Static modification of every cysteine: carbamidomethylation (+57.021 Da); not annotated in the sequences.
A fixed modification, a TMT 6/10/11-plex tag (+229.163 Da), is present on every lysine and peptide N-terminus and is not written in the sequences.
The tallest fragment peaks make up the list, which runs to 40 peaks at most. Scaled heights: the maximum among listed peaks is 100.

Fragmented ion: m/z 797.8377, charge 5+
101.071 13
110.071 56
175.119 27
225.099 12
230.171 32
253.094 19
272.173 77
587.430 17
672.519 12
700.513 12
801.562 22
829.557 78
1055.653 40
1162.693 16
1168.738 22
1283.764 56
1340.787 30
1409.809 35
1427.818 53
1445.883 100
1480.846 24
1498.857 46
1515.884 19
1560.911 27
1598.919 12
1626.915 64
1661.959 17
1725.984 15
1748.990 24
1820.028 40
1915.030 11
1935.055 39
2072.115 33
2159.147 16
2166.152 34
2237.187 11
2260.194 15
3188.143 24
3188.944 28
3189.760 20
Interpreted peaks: 175.12 [y1 +R] | 1162.69 [y7] | 1445.88 [y10 +GLI] | 1560.91 [y11 +N(deam)] | 1661.96 [y12 +T] | 1748.99 [y13 +S] | 1820.03 [y14 +A] | 1935.06 [y15 +D] | 2072.12 [y16 +H] | 2159.15 [y17 +S] | 2260.19 [y18 +T] | 587.43 [b1 +K] | 700.51 [b2 +I] | 829.56 [b3 +E] | 1055.65 [b5 +PE] | 1168.74 [b6 +L] | 1283.76 [b7 +D] | 1340.79 [b8 +G] | 1427.82 [b9 +S] | 1498.86 [b10 +A] | 1626.92 [b11 +Q] | 1725.98 [b12 +V] | 2166.15 [b16] | 2237.19 [b17 +A] | 1409.81 [b9-H2O] | 1480.85 [b10-H2O] | 672.52 [a2] | 801.56 [a3] | 1598.92 [a11] | 225.10 [int(SH)] | 253.09 [int(HD)] | 101.07 [immonium Q] | 110.07 [immonium H] | 230.17 [cleaved tag]
ID: KIEPELDGSAQVTSHDASTN(deam)GLINFIKQQR, probability 99%
Molecular formula: C165[13C]12H289N44[15N]3O56
Explained intensity: 86%
Protein match: Glucose-6-phosphate isomerase (GPI, P06744)
Residues: 524-553
Observed mass: 3984.152 Da
Order not fixed by the main ion series: P4-E5, G21-I23, N24-Q29

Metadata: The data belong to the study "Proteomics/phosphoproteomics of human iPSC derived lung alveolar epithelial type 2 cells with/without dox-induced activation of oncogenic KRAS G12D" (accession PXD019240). The sample derives from Homo sapiens. Cleaved with trypsin. Measured on Q Exactive HF-X. Charge deconvolution was applied to those fragments whose charge was readable.